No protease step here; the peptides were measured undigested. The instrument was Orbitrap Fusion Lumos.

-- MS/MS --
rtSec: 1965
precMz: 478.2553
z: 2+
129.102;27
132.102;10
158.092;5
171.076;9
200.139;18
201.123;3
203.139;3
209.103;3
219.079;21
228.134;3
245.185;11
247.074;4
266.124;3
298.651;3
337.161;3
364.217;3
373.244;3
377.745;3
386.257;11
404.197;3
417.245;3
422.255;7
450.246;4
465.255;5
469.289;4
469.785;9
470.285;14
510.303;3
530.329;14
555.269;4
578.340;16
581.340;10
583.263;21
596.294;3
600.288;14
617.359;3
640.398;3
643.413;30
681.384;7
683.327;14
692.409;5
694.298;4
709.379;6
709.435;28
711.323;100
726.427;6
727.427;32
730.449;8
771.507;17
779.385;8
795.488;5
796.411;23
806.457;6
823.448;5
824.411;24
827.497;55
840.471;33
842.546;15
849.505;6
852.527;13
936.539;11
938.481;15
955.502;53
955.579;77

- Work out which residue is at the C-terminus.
  It is leucine or isoleucine (L/I).

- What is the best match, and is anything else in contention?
  DMKAHQLL (near certain, 99%)

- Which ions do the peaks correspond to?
  711.323 b(6)
955.502 precursor
840.471 y(7)
709.435 y(6)
824.411 b(7)
796.411 a(7)
219.079 a(2)
583.263 b(5)
683.327 a(6)
245.185 y(2)
132.102 y(1)
581.340 y(5)
823.448 y(7)-NH3
465.255 int(KAHQ)
692.409 y(6)-NH3
555.269 a(5)
247.074 b(2)
694.298 b(6)-NH3
450.246 int(AHQL)
337.161 int(AHQ)
510.303 y(4)
404.197 b(7)-NH3++
373.244 y(3)

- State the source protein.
  Zinc finger protein 786 (ZNF786, Q8N393), residues 635 to 642.

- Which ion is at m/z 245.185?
  Identity of m/z 245.185: y(2) - the last 2 residues (LL), charge 1+.